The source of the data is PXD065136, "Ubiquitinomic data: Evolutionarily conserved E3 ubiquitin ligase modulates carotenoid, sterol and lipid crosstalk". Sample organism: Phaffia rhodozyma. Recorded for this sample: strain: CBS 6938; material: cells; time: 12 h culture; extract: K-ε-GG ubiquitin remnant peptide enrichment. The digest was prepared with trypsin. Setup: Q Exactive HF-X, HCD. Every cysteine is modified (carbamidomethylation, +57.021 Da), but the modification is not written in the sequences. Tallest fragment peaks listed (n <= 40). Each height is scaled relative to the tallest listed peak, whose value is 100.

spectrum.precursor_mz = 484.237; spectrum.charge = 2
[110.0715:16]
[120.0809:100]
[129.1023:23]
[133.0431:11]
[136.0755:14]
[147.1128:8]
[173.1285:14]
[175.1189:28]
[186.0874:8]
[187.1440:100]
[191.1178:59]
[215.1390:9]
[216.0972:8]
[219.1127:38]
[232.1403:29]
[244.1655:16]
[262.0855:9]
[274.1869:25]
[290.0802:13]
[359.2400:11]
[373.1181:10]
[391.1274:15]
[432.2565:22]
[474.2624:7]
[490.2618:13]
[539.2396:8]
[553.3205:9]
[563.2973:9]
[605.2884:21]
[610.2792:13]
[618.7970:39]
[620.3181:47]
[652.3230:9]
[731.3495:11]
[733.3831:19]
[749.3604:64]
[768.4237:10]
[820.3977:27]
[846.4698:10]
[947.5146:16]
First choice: FAEGMGLSR, 99%
Formula: C41H66N12O13S
Matched intensity: 44%
Bond coverage: 6 of 8
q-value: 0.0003
Protein: Cytoplasm protein (A0A0F7SJK3)
Location: 586-594
Taxon: Phaffia rhodozyma
Order not fixed by the main ion series: G6-S8
Explained peaks: F immonium at 120.0809, y_7 at 749.3604, a_2 at 191.1178, y_6 at 620.3181, b_2 at 219.1127, y_1 at 175.1189, y_8 at 820.3977, y_4 at 432.2565, y_7-H2O at 731.3495, y_5 at 563.2973